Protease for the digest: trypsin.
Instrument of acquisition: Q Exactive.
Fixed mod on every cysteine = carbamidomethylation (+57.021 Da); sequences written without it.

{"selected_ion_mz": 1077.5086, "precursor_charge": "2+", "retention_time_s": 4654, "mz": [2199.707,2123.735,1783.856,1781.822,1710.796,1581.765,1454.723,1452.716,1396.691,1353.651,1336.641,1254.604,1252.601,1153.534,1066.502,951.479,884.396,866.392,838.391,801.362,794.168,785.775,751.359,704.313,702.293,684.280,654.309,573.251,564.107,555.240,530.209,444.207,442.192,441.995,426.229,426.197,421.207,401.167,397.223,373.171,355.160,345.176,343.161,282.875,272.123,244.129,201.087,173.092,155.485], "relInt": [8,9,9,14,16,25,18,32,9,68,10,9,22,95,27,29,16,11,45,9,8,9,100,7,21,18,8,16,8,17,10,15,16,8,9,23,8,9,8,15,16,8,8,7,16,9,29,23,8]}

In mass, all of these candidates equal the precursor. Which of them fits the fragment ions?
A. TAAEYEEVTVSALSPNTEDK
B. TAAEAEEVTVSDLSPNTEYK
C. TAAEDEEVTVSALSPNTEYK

It's B: TAAEAEEVTVSDLSPNTEYK. How many b and y ions match? 4 for A, 18 for B and 8 for C.

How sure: firm
Labelled peaks: 751.36 [y6] | 1153.53 [y10] | 1353.65 [y12] | 838.39 [y7] | 1452.72 [y13] | 201.09 [internal AE] | 951.48 [y8] | 1066.50 [y9] | 1581.77 [y14] | 173.09 [b2] | 426.20 [b5-H2O] | 1252.60 [y11] | 702.29 [b7] | 684.28 [b7-H2O] | 555.24 [b6-H2O] | 272.12 [internal AAE] | 1710.80 [y15] | 355.16 [b4-H2O] | 442.19 [internal PNTE] | 884.40 [b9-H2O] | 573.25 [b6] | 373.17 [b4] | 444.21 [b5] | 401.17 [internal AEAE] | 244.13 [b3] | 801.36 [b8] | 654.31 [y5] | 421.21 [y3-H2O] | 345.18 [a4] | 343.16 [internal AAEA]